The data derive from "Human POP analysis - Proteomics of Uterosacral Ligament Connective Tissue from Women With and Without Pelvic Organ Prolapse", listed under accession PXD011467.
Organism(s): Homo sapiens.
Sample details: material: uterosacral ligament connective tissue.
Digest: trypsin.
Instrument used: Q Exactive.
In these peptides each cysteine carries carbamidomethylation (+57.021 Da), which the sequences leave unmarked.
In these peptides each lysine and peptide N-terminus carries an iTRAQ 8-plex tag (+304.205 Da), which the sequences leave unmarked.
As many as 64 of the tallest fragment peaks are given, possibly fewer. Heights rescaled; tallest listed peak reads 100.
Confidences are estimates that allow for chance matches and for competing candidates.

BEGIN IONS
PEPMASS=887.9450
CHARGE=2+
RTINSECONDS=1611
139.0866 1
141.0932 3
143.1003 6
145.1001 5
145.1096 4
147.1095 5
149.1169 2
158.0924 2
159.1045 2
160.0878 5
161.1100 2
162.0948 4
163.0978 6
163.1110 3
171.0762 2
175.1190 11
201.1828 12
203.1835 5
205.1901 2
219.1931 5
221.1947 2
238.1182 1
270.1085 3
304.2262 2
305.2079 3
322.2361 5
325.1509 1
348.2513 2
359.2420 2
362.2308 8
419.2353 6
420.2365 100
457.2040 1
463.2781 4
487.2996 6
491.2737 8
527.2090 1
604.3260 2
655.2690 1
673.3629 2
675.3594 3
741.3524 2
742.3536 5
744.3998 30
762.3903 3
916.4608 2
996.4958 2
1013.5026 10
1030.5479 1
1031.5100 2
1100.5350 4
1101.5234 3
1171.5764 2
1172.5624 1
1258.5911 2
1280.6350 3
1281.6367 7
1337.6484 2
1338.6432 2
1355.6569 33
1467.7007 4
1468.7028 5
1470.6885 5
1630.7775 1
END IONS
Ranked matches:
* DPSASPGDAGEQAIR | 0.99
Modifications: only the fixed ones | Monoisotopic mass: 1773.8800 Da | Precursor error: -2.6 ppm | Explained intensity: 60% | Bond coverage: 11 of 14 | Protein: Vinculin (VCL, P18206) | Location: 286-300 | Protein's organism: Homo sapiens | Observed mass: 1773.875 Da | Order not fixed by the main ion series: P6-G7, G10-E11, A13-I14
Labelled peaks: 175.1190 is y1 +R, 359.2420 is y3 +AI, 487.2996 is y4 +Q, 673.3629 is y6 +GE, 744.3998 is y7 +A, 1013.5026 is y10 +PGD, 1100.5350 is y11 +S, 1171.5764 is y12 +A, 1258.5911 is y13 +S, 1355.6569 is y14 +P, 420.2365 is b1 +D, 604.3260 is b3 +PS, 675.3594 is b4 +A, 762.3903 is b5 +S, 916.4608 is b7 +PG, 1031.5100 is b8 +D, 158.0924 is y1-NH3, 1337.6484 is y14-H2O, 1338.6432 is y14-NH3, 1470.6885 is b13-NH3, 270.1085 is internal-PGD, 527.2090 is internal-PGDAGE